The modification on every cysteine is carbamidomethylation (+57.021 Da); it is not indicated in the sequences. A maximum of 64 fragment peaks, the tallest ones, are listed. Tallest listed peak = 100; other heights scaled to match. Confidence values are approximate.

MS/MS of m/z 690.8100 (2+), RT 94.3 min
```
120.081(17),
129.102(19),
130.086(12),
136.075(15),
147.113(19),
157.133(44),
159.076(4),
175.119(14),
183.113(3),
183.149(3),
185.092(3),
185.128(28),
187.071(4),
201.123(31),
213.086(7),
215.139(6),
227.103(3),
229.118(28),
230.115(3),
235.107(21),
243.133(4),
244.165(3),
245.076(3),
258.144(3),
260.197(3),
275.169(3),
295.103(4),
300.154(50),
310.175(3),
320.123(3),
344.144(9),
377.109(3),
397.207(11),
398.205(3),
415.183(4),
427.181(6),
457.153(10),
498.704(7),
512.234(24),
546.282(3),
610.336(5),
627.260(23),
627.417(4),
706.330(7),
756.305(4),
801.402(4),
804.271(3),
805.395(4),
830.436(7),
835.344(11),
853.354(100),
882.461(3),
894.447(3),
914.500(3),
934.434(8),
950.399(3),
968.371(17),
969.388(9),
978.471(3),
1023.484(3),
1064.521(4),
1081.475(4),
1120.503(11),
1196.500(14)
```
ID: ALDLDPEN(+0.98)DSYK [high]
Formula: C59H89N13O25 | Precursor mass error: -2.8 ppm | Intensity explained: 69% | Bonds covered: 9 of 11 | Protein match: Small glutamine-rich tetratricopeptide repeat-containing protein beta (SGTB, Q96EQ0) | Measured neutral mass: 1379.605 Da | Residues the ladder does not order: A1-L2, L4-D5
Fragment assignments: y(1) 147.113; y(2) 310.175; y(3) 397.207; y(4) 512.234; y(5) 627.260; y(6) 756.305; y(7) 853.354; y(7)++ 427.181; y(9) 1081.475; y(10) 1196.500; b(2) 185.128; b(3) 300.154; y(1)-H2O 129.102; y(1)-NH3 130.086; y(7)-H2O 835.344; a(2) 157.133; internal-DP-CO 185.092; internal-LD-CO 201.123; internal-DP 213.086; internal-PE 227.103; internal-LD 229.118; internal-EN(+0.98) 245.076; internal-DLD 344.144; internal-DPEN(+0.98) 457.153; immonium Y 136.075

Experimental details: The biological source of the sample is Homo sapiens. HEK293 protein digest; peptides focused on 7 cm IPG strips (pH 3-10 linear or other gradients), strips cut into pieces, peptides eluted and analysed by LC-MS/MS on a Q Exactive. Conditions of this sample: run type: fraction series; strain: HEK293; material: cells; dose: 250 µg peptide; fraction: 01. The sample was digested using trypsin. Fragmentation by HCD.